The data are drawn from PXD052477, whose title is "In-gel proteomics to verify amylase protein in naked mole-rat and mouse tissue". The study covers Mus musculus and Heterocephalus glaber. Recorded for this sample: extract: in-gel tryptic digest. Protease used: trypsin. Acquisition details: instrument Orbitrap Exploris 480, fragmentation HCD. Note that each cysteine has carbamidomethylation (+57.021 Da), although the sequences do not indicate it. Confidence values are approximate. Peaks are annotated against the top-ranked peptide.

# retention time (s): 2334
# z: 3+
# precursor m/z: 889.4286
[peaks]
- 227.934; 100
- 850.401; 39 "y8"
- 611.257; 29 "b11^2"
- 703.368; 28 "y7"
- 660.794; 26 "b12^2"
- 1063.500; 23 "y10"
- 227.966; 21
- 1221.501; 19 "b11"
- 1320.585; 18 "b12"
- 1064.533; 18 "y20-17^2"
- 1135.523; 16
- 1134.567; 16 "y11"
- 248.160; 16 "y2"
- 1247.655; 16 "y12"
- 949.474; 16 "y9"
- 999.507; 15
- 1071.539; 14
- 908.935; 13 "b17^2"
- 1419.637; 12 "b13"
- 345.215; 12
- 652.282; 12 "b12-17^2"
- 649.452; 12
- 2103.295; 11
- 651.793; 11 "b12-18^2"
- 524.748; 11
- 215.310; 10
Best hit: STDM(ox)APSRETEVVLANVM(ox)GPATETK [90%]
Mods: oxidation on M4 and oxidation on M18
Molecular formula: C109H184N30O43S2
Neutral mass: 2665.264 Da